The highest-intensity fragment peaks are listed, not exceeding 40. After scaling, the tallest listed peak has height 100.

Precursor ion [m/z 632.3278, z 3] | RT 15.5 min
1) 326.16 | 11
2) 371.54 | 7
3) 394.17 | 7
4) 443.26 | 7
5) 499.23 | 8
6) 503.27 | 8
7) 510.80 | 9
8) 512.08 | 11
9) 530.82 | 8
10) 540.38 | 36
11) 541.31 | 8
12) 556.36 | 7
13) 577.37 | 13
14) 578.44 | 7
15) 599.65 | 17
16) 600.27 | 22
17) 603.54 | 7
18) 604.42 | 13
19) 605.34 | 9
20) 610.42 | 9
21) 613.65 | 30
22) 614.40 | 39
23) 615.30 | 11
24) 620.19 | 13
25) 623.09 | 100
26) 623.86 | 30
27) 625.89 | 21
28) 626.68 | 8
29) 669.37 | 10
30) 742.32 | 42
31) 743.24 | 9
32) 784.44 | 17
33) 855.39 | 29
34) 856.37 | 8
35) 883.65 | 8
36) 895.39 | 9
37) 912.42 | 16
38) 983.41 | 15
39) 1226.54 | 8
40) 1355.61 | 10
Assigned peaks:
- y4, 443.26
- y5, 540.38
- y6, 669.37
- y7, 784.44
- y8, 912.42
- y10++, 577.37
- b4, 499.23
- b6, 742.32
- b6++, 371.54
- b7, 855.39
- b8, 983.41
- b9++, 556.36
- b10, 1226.54
- b10++, 613.65
- b11, 1355.61
- y8-NH3, 895.39
- y5 isotope, 541.31
- b6 isotope, 743.24
- b7 isotope, 856.37
Proposed peptide: RVNENELQQDEPPAKK, 0.99
Mods: none
Precursor error: +3.8 ppm
Bonds covered: 8 of 15
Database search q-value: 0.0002
Order not fixed by the main ion series: R1-E4, N5-E6, P13-K16

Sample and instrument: Instrument: Orbitrap Fusion ETD; fragmentation: CID. The fragment scans are low resolution (about ±0.5 m/z). Source: synthetic peptides.